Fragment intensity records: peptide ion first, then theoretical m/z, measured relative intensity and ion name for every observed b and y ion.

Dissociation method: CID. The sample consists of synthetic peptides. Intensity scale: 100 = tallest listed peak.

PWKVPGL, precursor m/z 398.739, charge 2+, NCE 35
132.102 8 y1
189.123 4 y2
256.155 35 b4(2+)
257.173 4 y5(2+)
284.139 54 b2
286.176 100 y3
304.681 6 b5(2+)
333.192 30 b6(2+)
350.213 2 y6(2+)
385.245 18 y4
412.234 12 b3
511.303 53 b4
513.340 90 y5
608.355 5 b5
665.377 12 b6
699.419 71 y6

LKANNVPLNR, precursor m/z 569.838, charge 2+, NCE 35
175.119 6 y1
242.186 11 b2
289.162 4 y2
313.223 8 b3
356.709 2 y6(2+)
369.219 5 b7(2+)
402.246 4 y3
413.730 2 y7(2+)
425.761 2 b8(2+)
427.266 4 b4
449.249 4 y8(2+)
482.782 6 b9(2+)
499.299 100 y4
513.296 43 y9(2+)
541.309 16 b5
598.367 18 y5
640.378 31 b6
712.410 18 y6
737.430 4 b7
826.453 25 y7
850.515 3 b8
897.490 81 y8
964.557 5 b9

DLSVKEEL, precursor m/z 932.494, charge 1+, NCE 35
316.150 5 b3
390.187 2 y3
415.219 8 b4
518.282 36 y4
543.314 7 b5
617.350 18 y5
672.356 63 b6
704.383 24 y6
801.399 100 b7
817.467 37 y7

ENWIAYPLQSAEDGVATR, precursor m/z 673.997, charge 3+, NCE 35
244.093 2 b2
347.204 7 y3
374.185 2 y7(2+)
409.704 1 y8(2+)
430.172 9 b3
446.272 2 y4
453.220 2 y9(2+)
503.294 6 y5
517.249 5 y10(2+)
543.256 8 b4
573.791 4 y11(2+)
614.293 10 b5
618.321 8 y6
622.318 51 y12(2+)
703.849 80 y13(2+)
739.368 100 y14(2+)
747.363 10 y7
777.357 17 b6
795.910 33 y15(2+)
818.400 4 y8
874.409 4 b7
888.949 13 y16(2+)
905.432 9 y9
987.493 5 b8
1033.491 4 y10
1115.552 2 b9
1243.628 1 y12

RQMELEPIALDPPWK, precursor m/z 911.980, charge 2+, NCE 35
333.192 1 y2
430.245 4 y3
527.298 62 y4
787.377 5 b6
826.446 1 y7
997.514 1 b8
1036.583 3 y9
1068.551 1 b9
1181.635 3 b10
1278.709 2 y11
1296.662 100 b11

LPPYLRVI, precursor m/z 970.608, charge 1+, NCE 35
387.271 4 y3
471.260 17 b4
500.355 5 y4
584.344 21 b5
663.419 11 y5
740.445 80 b6
760.472 25 y6
839.514 39 b7
857.524 100 y7

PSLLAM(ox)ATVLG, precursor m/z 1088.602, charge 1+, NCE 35
482.297 2 b5
629.333 7 b6
700.370 22 b7
801.417 17 b8
900.486 60 b9
1013.570 100 b10

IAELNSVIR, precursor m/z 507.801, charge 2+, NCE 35
175.119 14 y1
185.128 35 b2
288.203 29 y2
294.677 1 y5(2+)
314.171 27 b3
387.271 14 y3
415.740 13 y7(2+)
427.255 21 b4
451.259 7 y8(2+)
474.303 21 y4
541.298 8 b5
588.346 53 y5
628.330 2 b6
701.430 46 y6
727.398 8 b7
830.473 100 y7
840.483 8 b8
901.510 21 y8

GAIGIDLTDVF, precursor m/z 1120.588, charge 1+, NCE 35
412.255 2 b5
481.229 4 y4
527.282 10 b6
594.313 3 y5
640.366 9 b7
709.340 4 y6
741.414 10 b8
822.424 3 y7
856.441 43 b9
879.446 1 y8
955.509 100 b10

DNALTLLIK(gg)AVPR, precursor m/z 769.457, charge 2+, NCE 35
230.077 5 b2
272.172 100 y2
301.114 17 b3
371.240 55 y3
414.198 12 b4
442.277 62 y4
455.795 1 y7(2+)
512.337 4 y8(2+)
515.246 10 b5
548.822 1 b9(2+)
562.861 3 y9(2+)
584.340 2 b10(2+)
619.403 11 y10(2+)
628.330 14 b6
633.874 27 b11(2+)
654.922 6 y11(2+)
684.415 94 y5
711.943 22 y12(2+)
741.414 48 b7
797.499 90 y6
854.498 48 b8
910.583 67 y7
1023.667 38 y8
1096.636 16 b9
1124.715 45 y9
1167.673 26 b10
1237.799 5 y10
1266.742 99 b11
1363.794 2 b12

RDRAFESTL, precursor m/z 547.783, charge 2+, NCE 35
233.150 9 y2
250.140 3 b4(2+)
272.135 49 b2
320.182 1 y3
323.675 17 b5(2+)
388.196 100 b6(2+)
412.219 2 y7(2+)
428.236 8 b3
431.712 22 b7(2+)
449.224 2 y4
469.733 8 y8(2+)
482.236 47 b8(2+)
499.274 12 b4
596.293 2 y5
646.342 1 b5
667.330 2 y6
775.385 2 b6
823.431 62 y7
938.458 6 y8